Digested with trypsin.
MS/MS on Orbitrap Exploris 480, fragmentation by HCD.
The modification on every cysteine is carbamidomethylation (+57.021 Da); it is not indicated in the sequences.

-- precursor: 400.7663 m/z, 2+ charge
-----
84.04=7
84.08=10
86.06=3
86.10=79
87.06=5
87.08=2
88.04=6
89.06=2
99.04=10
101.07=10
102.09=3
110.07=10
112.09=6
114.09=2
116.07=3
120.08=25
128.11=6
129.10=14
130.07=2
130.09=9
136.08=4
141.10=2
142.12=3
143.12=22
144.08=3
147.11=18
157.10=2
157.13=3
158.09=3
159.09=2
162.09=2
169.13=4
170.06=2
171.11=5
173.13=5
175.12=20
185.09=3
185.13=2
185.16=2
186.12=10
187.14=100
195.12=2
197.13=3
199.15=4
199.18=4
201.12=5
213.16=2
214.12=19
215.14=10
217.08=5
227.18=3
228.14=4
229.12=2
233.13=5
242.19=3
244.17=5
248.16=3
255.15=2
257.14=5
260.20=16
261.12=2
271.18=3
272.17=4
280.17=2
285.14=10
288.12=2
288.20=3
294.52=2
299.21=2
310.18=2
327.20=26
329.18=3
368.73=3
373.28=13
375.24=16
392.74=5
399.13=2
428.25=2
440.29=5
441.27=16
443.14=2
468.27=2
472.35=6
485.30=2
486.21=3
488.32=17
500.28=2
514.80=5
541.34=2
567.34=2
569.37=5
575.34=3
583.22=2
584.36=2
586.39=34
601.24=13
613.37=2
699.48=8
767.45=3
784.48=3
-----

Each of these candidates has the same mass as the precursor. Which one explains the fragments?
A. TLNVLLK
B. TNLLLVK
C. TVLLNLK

Best fit: A
Series b and y, matched ions: 10 for A, 4 for B and 6 for C.

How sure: near certain
Matched peaks:
mz,ion
187.14,a2
86.10,immonium L/I
586.39,y5
327.20,internal LNV
214.12,internal NV
147.11,y1
260.20,y2
129.10,y1-H2O
373.28,y3
215.14,b2
84.08,immonium K-NH3
186.12,internal NV-CO
130.09,y1-NH3
699.48,y6
472.35,y4
440.29,internal LNVL
87.06,immonium N
569.37,y5-NH3
199.18,internal LL-CO
228.14,internal LN
197.13,b2-H2O
329.18,b3
227.18,internal LL
242.19,y2-H2O
541.34,b5
213.16,internal VL
185.16,internal VL-CO
428.25,b4